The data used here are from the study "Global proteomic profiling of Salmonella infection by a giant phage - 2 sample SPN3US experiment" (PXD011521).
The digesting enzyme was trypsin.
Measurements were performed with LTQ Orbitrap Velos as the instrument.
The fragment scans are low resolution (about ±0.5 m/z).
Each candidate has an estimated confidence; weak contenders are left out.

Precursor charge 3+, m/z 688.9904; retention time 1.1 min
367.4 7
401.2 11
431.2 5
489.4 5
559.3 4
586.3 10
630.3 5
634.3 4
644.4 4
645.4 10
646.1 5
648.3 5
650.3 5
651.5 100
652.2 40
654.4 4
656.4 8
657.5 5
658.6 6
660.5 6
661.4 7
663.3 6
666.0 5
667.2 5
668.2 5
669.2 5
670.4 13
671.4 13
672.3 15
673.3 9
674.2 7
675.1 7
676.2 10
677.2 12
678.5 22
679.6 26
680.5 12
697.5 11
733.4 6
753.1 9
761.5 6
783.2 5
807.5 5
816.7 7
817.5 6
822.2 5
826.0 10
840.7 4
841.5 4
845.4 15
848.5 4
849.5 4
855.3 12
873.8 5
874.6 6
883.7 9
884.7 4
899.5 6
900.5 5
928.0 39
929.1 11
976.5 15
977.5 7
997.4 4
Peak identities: 401.2 -> y3, 586.3 -> y5, 733.4 -> y6, 848.5 -> y7, 489.4 -> y8++, 697.5 -> y11++, 761.5 -> y12++, 826.0 -> y13++, 899.5 -> y14++, 928.0 -> y15++, 976.5 -> y16++, 651.5 -> y16+++, 672.3 -> b6
Interpretation: IPGFEQPW(kyn)EEDFGKPER (confidence 85%)
Elemental formula: C94H133N23O30
Precursor mass error: -4.6 ppm
Matched intensity: 36%
Bond coverage: 11 of 16
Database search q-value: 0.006
Precursor neutral mass: 2063.949 Da